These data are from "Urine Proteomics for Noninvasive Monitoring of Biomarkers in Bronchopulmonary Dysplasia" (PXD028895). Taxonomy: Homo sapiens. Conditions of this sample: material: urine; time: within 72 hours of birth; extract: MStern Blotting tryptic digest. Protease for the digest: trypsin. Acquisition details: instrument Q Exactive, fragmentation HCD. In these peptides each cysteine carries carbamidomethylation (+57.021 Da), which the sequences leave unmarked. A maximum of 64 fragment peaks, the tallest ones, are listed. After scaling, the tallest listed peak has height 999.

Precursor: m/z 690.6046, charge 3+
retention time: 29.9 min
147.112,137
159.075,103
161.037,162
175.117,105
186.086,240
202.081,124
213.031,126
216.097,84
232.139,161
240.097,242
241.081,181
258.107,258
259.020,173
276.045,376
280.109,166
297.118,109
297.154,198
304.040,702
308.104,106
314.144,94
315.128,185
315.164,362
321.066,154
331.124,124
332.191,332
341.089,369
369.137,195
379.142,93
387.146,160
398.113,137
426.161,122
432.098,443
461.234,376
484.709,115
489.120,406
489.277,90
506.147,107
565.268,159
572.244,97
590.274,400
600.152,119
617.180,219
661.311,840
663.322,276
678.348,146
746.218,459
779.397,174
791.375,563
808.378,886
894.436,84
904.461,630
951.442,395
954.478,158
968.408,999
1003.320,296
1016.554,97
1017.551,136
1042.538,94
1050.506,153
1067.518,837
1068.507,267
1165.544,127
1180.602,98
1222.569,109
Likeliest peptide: CCQ[Ammonia-loss]GQEQEVCFAEEGQK
Confidence in the match: toss-up, 50%
Alternatives: CCQGQ[Ammonia-loss]EQEVCFAEEGQK (long shot, 25%); another sequence or form (long shot, 25%)
Neutral mass: 2068.792 Da
Explained peaks for the leading candidate:
147.112,137 <y1>
159.075,103 <none>
161.037,162 <none>
175.117,105 <none>
186.086,240 <none>
202.081,124 <none>
213.031,126 <none>
216.097,84 <none>
232.139,161 <none>
240.097,242 <none>
241.081,181 <none>
258.107,258 <none>
259.020,173 <none>
276.045,376 <none>
280.109,166 <none>
297.118,109 <int. Q[Ammonia-loss]GQ>
297.154,198 <none>
304.040,702 <none>
308.104,106 <none>
314.144,94 <none>
315.128,185 <int. GQE>
315.164,362 <y3-NH3>
321.066,154 <b2>
331.124,124 <none>
332.191,332 <y3>
341.089,369 <none>
369.137,195 <int. EQE-H2O>
379.142,93 <int. CFA>
387.146,160 <int. EQE>
398.113,137 <none>
426.161,122 <int. Q[Ammonia-loss]GQE>
432.098,443 <b3>
461.234,376 <y4>
484.709,115 <y8 2+>
489.120,406 <b4>
489.277,90 <none>
506.147,107 <none>
565.268,159 <none>
572.244,97 <none>
590.274,400 <y5>
600.152,119 <b5-NH3>
617.180,219 <b5>
661.311,840 <y6>
663.322,276 <none>
678.348,146 <none>
746.218,459 <b6>
779.397,174 <none>
791.375,563 <none>
808.378,886 <y7>
894.436,84 <none>
904.461,630 <none>
951.442,395 <none>
954.478,158 <none>
968.408,999 <y8>
1003.320,296 <b8>
1016.554,97 <none>
1017.551,136 <none>
1042.538,94 <none>
1050.506,153 <none>
1067.518,837 <none>
1068.507,267 <none>
1165.544,127 <none>
1180.602,98 <none>
1222.569,109 <none>